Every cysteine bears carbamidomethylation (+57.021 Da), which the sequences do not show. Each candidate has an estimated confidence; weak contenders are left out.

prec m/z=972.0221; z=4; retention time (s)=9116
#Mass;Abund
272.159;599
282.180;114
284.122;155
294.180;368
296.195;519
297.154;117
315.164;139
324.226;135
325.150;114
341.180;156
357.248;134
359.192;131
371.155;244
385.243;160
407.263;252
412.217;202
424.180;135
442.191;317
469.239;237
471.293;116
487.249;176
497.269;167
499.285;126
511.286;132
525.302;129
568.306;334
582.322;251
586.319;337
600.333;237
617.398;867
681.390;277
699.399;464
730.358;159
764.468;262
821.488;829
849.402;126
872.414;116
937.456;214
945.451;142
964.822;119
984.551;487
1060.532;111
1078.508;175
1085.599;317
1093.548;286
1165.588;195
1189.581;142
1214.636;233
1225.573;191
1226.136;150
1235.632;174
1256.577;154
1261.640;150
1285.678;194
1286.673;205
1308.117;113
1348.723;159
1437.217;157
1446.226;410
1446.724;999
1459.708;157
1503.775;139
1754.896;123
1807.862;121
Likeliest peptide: SLAISAGVPVVPGTDAPIASLHEAQAFAETYGFPIIFK [highly likely, 90%]
PTMs: none
Chemical formula: C182H278N42O52
Theoretical neutral mass: 3884.0400 Da
Taxon: Sparus aurata
Measured neutral mass: 3884.059 Da
Peak identities:
294.180	y2
407.263	y3
617.398	y5
764.468	y6
821.488	y7
984.551	y8
1085.599	y9
1214.636	y10
1285.678	y11
1503.775	y13
1446.226	y27^2+
272.159	b3
385.243	b4
600.333	b7
699.399	b8
1437.217	y27-H2O^2+
525.302	b6-H2O
582.322	b7-H2O
681.390	b8-H2O
357.248	a4
282.180	internal-API
284.122	internal-DAP
296.195	internal-VPV
315.164	internal-SAGV
324.226	internal-PII
371.155	internal-PGTD
442.191	internal-PGTDA
471.293	internal-FPII
1286.673	y11 isotope
1446.724	y27^2+ isotope

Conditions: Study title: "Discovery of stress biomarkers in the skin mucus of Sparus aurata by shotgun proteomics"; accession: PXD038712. Sampled organism(s): Sparus aurata. Sample conditions: material: skin mucus; treatment: hypoxia. The protease here was trypsin. Instrument of acquisition: Q Exactive.